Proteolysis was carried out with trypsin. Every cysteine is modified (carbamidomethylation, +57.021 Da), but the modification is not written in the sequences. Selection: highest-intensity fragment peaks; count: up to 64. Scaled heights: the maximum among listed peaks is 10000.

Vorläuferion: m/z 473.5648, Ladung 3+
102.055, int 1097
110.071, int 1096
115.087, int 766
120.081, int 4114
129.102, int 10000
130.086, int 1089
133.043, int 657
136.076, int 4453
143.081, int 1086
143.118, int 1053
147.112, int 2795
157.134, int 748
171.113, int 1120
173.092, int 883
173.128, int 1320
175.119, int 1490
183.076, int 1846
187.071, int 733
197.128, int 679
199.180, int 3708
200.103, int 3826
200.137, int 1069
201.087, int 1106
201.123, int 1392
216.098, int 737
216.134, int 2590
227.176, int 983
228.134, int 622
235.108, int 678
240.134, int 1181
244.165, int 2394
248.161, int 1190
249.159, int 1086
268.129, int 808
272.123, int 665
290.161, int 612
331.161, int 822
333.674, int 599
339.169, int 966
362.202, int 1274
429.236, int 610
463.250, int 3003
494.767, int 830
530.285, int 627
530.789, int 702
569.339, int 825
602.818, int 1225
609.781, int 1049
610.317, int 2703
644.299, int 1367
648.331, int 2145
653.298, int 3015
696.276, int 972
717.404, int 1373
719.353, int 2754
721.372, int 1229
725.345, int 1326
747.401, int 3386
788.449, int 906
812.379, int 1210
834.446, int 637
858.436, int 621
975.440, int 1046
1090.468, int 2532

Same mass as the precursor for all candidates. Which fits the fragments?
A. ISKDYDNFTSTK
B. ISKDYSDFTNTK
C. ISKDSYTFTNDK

B, namely ISKDYSDFTNTK. The b and y ion matches total 8 for A, 12 for B and 7 for C.

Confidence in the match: secure, 99%
Peak assignments:
m/z 120.081: imm. F
m/z 129.102: y(1)-H2O
m/z 130.086: y(1)-NH3
m/z 136.076: imm. Y
m/z 147.112: y(1)
m/z 173.092: y(3)-NH3 2+
m/z 173.128: a(2)
m/z 201.123: b(2)
m/z 248.161: y(2)
m/z 331.161: int SKD
m/z 362.202: y(3)
m/z 463.250: y(4)
m/z 609.781: y(10) 2+
m/z 610.317: y(5)
m/z 644.299: y(11)-H2O 2+
m/z 653.298: y(11) 2+
m/z 725.345: y(6)
m/z 812.379: y(7)
m/z 975.440: y(8)
m/z 1090.468: y(9)